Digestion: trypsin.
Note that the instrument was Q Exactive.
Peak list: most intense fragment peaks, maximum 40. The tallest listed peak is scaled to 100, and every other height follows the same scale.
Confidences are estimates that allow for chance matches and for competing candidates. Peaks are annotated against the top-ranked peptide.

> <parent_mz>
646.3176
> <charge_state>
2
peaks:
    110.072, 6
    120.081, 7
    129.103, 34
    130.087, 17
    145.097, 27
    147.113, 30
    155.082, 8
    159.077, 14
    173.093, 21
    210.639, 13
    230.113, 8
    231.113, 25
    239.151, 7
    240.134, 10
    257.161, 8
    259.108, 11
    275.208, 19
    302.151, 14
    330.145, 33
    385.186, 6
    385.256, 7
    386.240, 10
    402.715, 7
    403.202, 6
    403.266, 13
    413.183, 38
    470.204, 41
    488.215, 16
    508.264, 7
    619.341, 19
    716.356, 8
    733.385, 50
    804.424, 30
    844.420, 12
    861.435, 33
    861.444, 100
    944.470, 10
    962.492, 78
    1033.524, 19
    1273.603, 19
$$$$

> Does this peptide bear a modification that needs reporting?
Yes. Modification entry: cyclisation to pyroglutamate on the N-terminus.

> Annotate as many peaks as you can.
120.081 [imm. F], 129.103 [y1-H2O], 130.087 [y1-NH3], 145.097 [internal-AT-CO], 147.113 [y1], 155.082 [internal-AT-H2O], 159.077 [internal-TG], 173.093 [internal-AT], 230.113 [internal-ATG], 231.113 [a2], 257.161 [internal-QK], 259.108 [b2], 275.208 [y2], 302.151 [a3], 330.145 [b3], 385.256 [y3-H2O], 386.240 [y3-NH3], 402.715 [y7²⁺], 403.266 [y3], 413.183 [b4-H2O], 470.204 [b5-H2O], 488.215 [b5], 508.264 [y10-H2O²⁺], 619.341 [y5], 716.356 [y6-NH3], 733.385 [y6], 804.424 [y7], 844.420 [y8-NH3], 861.444 [y8], 962.492 [y9], 1033.524 [y10]

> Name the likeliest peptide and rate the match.
(-17.03)-QFATGANSEQKK
ID confidence: 99%
Competing matches: none